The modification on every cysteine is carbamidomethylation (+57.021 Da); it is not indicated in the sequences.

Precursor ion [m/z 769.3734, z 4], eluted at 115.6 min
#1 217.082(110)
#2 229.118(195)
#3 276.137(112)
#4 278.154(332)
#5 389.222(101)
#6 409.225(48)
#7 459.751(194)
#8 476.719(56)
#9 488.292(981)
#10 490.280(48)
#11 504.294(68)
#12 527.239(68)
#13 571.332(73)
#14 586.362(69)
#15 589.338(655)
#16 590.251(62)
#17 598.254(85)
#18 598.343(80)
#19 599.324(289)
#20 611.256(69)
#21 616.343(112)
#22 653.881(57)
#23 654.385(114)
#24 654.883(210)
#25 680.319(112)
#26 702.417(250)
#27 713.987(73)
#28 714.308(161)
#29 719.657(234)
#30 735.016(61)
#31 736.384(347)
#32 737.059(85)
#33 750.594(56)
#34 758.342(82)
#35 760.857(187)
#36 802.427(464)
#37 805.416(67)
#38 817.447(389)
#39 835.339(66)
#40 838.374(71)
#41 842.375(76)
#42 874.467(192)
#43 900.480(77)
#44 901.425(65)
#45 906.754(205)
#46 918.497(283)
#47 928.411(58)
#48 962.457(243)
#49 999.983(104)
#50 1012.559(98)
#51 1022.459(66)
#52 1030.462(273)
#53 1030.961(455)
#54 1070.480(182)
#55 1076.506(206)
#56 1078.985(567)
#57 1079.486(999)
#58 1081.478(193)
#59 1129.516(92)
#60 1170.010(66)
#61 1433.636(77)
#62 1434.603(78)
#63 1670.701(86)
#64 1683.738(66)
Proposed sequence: M[Oxidation]KLTVIDTPGFGDHINNENCWQPIMK
Estimated confidence: 99%
Calculated mass: 3073.4460 Da | Precursor mass error: +6.0 ppm | Explained intensity: 71% | Cleavages seen: 15 of 25 | Source protein: Septin-9 (SEPTIN9, Q9UHD8) | Residues: 356-381 | Observed mass: 3073.464 Da
Assigned peaks:
217.082 → DT internal
229.118 → ID internal
276.137 → b2
278.154 → y2
389.222 → b3
409.225 → b7(2+)
459.751 → b8(2+)
488.292 → y4
571.332 → b5-18
589.338 → b5
599.324 → y5-17
611.256 → PGFGDH internal
616.343 → y5
702.417 → b6
719.657 → y18(3+)
758.342 → b20(3+)
802.427 → y6
817.447 → b7
900.480 → b8-18
918.497 → b8
928.411 → y15(2+)
962.457 → y7
999.983 → b18(2+)
1030.462 → y17(2+)
1030.961 → y17(2+) isotope
1070.480 → y18-17(2+)
1076.506 → y8
1078.985 → y18(2+)
1079.486 → y18(2+) isotope
1129.516 → y19(2+)
1433.636 → y11

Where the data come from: Species: Homo sapiens. Recorded for this sample: strain: HEK293T; material: cells. Protein digestion was performed with trypsin. Which fragmentation method? HCD.